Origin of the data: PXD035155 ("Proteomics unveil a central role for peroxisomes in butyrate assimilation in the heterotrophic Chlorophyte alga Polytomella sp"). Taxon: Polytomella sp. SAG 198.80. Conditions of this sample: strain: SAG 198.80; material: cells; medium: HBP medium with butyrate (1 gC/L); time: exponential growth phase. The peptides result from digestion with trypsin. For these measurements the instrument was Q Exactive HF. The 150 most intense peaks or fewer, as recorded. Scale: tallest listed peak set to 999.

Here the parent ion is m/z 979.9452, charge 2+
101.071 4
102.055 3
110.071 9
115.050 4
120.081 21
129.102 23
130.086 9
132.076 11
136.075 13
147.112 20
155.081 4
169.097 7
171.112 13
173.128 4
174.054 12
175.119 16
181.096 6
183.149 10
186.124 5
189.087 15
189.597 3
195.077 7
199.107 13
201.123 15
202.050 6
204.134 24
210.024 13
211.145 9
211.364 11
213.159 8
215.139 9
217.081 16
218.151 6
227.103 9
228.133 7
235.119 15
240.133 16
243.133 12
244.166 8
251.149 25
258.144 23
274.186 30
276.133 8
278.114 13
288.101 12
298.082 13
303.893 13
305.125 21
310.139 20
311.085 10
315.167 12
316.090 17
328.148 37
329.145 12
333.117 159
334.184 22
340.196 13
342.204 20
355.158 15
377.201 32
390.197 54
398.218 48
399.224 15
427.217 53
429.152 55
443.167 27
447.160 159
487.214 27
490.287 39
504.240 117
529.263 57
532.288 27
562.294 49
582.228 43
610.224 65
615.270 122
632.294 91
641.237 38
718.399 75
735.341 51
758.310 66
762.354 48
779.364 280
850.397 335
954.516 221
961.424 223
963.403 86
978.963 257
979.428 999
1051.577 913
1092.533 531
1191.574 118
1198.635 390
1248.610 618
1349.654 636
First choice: NW(+31.99)NYTGVIEAFQNGEGK [90%]
PTMs: dioxidation on W2; Formula: C86H123N23O30; Precursor mass error: -2.4 ppm; Explained intensity: 51%; Bond coverage: 13 of 16; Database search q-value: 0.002; Protein match: pyruvate decarboxylase (PPAR00522_LOCUS19080, A0A7S0VED7); Residues: 494-510
Peak annotations: immonium Q = 101.071 | immonium E = 102.055 | immonium F = 120.081 | y1-H2O = 129.102 | y1-NH3 = 130.086 | immonium Y = 136.075 | y1 = 147.112 | y2-H2O = 186.124 | y2 = 204.134 | int VI = 213.159 | int IE-CO = 215.139 | int TGV-H2O = 240.133 | int IE = 243.133 | int TGV = 258.144 | int FQ = 276.133 | int NY = 278.114 | a2 = 305.125 | y3-H2O = 315.167 | b2-NH3 = 316.090 | b2 = 333.117 | y4 = 390.197 | int GVIE = 399.224 | b3-H2O = 429.152 | b3 = 447.160 | y5-NH3 = 487.214 | y5 = 504.240 | a4 = 582.228 | b4 = 610.224 | y6-NH3 = 615.270 | y6 = 632.294 | y7 = 779.364 | y8 = 850.397 | y9-H2O = 961.424 | b8-NH3 = 963.403 | y10 = 1092.533 | y11 = 1191.574 | y12 = 1248.610 | y13 = 1349.654